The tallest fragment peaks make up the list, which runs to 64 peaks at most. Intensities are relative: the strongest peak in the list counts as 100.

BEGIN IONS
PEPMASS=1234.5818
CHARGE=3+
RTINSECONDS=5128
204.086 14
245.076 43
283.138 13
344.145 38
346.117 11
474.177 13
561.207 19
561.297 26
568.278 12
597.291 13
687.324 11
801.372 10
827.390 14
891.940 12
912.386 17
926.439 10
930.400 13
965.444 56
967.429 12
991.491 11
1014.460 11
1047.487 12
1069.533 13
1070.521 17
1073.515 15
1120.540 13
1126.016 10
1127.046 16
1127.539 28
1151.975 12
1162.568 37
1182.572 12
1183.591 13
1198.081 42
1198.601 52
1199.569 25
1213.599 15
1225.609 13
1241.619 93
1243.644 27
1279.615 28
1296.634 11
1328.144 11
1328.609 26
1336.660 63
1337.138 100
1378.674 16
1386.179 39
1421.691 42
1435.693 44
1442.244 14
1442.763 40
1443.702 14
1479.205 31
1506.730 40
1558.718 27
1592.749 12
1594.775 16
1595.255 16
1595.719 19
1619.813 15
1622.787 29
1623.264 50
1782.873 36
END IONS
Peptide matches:
  EDVLGAC[Carbamidomethyl]NAVNYAADNQIYIAGHPAFVNYSTSQK isolated at M+1 65%
  EDVLGAC[Carbamidomethyl]NAVN[Deamidated]YAADNQIYIAGHPAFVNYSTSQK 25%
Deamidation and a 13C precursor both add about 1 Da.
Protein: Heterogeneous nuclear ribonucleoprotein L (HNRNPL, P14866); Neutral mass: 3700.724 Da (M+1 peak)
Annotation for the leading candidate: y7 = 827.39; y9 = 1073.52; y11 = 1241.62; y12 = 1378.67; y13 = 1435.69; y14 = 1506.73; y15 = 1619.81; y16 = 1782.87; y16^2 = 891.94; y19^2 = 1069.53; y20^2 = 1127.05; y21^2 = 1162.57; y22^2 = 1198.08; y23^2 = 1279.62; y25^2 = 1386.18; y26^2 = 1421.69; y28^2 = 1558.72; b2 = 245.08; b3 = 344.15; b9 = 930.40; y10-17 = 1127.54; b9-18 = 912.39; internal-AC[Carbamidomethyl]N = 346.12

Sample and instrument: Taxon: Homo sapiens. Sample conditions: strain: NB4; material: cells; medium: RPMI-1640; method: label-free nanoLC-MS/MS, Q Exactive, Top10 HCD. MS/MS fragmentation: HCD.